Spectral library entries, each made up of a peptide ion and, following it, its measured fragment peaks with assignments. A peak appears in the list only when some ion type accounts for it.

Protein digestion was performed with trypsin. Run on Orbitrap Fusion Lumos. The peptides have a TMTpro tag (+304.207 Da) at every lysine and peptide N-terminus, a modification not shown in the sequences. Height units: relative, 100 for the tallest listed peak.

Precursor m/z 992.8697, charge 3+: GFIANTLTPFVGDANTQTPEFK
217.13 | 7% "int. PF-CO"
245.13 | 15% "int. PF"
346.18 | 8% "int. TPF"
412.75 | 12% "y(4)^2"
451.32 | 20% "y(1)"
509.30 | 12% "b(2)"
598.38 | 22% "y(2)"
622.39 | 26% "b(3)"
693.43 | 28% "b(4)"
807.47 | 24% "b(5)"
824.48 | 100% "y(4)"
890.50 | 8% "b(6)-H2O"
908.51 | 25% "b(6)"
925.53 | 30% "y(5)"
1003.59 | 8% "b(7)-H2O"
1021.60 | 32% "b(7)"
1104.63 | 11% "b(8)-H2O"
1122.64 | 44% "b(8)"
Chance of being right: 0.99

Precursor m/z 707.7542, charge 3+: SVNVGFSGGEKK
305.21 | 61% "cleaved tag"
392.25 | 81% "b(1)"
442.31 | 21% "y(2)^2"
451.32 | 72% "y(1)"
463.32 | 18% "a(2)"
491.31 | 52% "b(2)"
535.35 | 15% "y(4)^2"
563.86 | 34% "y(5)^2"
605.36 | 100% "b(3)"
607.37 | 33% "y(6)^2"
680.91 | 15% "y(7)^2"
704.43 | 73% "b(4)"
709.42 | 34% "y(8)^2"
761.45 | 57% "b(5)"
815.97 | 28% "y(10)^2"
816.47 | 37% "y(10)^2+i"
835.97 | 20% "b(11)^2"
865.51 | 14% "y(11)^2"
866.01 | 25% "y(11)^2+i"
1126.71 | 15% "y(5)"
1213.74 | 30% "y(6)"
1238.63 | 17% "b(10)"
1417.83 | 37% "y(8)"
Chance of being right: 0.99

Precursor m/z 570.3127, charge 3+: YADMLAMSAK
219.08 | 2% "int. MS"
305.21 | 12% "cleaved tag"
361.71 | 2% "y(4)-H2O^2"
451.32 | 44% "y(1)"
468.28 | 7% "b(1)"
522.36 | 37% "y(2)"
539.32 | 6% "b(2)"
609.39 | 36% "y(3)"
654.34 | 74% "b(3)"
740.43 | 8% "y(4)"
757.39 | 6% "a(4)"
785.38 | 100% "b(4)"
811.47 | 4% "y(5)"
870.47 | 3% "a(5)"
898.47 | 26% "b(5)"
969.50 | 18% "b(6)"
Chance of being right: 0.99

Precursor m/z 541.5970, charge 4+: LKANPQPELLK
199.11 | 5% "int. PE-CO"
226.12 | 10% "int. PQ"
227.10 | 13% "int. PE"
305.21 | 4% "cleaved tag"
340.19 | 8% "int. PEL"
390.30 | 2% "a(1)"
418.30 | 4% "b(1)"
425.80 | 20% "b(2)^2"
451.32 | 33% "y(1)"
461.32 | 25% "b(3)^2"
504.35 | 10% "int. KA"
518.34 | 100% "b(4)^2"
564.40 | 23% "y(2)"
566.87 | 4% "b(5)^2"
618.39 | 2% "int. KAN"
622.39 | 2% "b(6)-NH3^2"
630.90 | 23% "b(6)^2"
677.49 | 16% "y(3)"
735.44 | 4% "b(8)-NH3^2"
743.95 | 4% "b(8)^2"
788.52 | 1% "y(4)-H2O"
806.53 | 5% "y(4)"
903.58 | 16% "y(5)"
1035.68 | 1% "b(4)"
Chance of being right: 0.99

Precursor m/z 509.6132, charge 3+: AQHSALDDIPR
110.07 | 59% "imm(H)"
175.12 | 11% "y(1)"
207.09 | 2% "int. HS-H2O"
225.10 | 2% "int. HS"
255.14 | 25% "y(2)-NH3"
272.17 | 19% "y(2)"
321.19 | 28% "b(3)^2"
355.70 | 38% "b(4)-H2O^2"
364.70 | 29% "b(4)^2"
376.25 | 30% "b(1)"
385.26 | 51% "y(3)"
391.22 | 15% "b(5)-H2O^2"
400.22 | 9% "b(5)^2"
415.18 | 4% "int. ALDD"
476.32 | 13% "a(2)"
500.28 | 30% "y(4)"
503.61 | 11% "parent-H2O^3"
504.31 | 100% "b(2)"
512.26 | 5% "y(9)^2"
562.79 | 6% "b(8)-H2O^2"
571.79 | 6% "b(8)^2"
613.37 | 2% "a(3)"
615.31 | 24% "y(5)"
641.37 | 4% "b(3)"
799.43 | 37% "b(5)"
868.45 | 5% "y(8)-H2O"
886.46 | 47% "y(8)"
1005.51 | 4% "y(9)-H2O"
1023.52 | 8% "y(9)"
1134.55 | 1% "y(10)-NH3"
1151.57 | 2% "y(10)"
Chance of being right: 0.99

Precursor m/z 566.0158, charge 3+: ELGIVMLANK
305.21 | 18% "cleaved tag"
451.32 | 47% "y(1)"
548.34 | 7% "y(2)-NH3"
604.36 | 66% "b(3)"
619.37 | 7% "y(3)-NH3"
636.40 | 37% "y(3)"
689.45 | 13% "a(4)"
717.45 | 100% "b(4)"
749.48 | 7% "y(4)"
816.51 | 84% "b(5)"
947.56 | 22% "b(6)"
Chance of being right: 0.99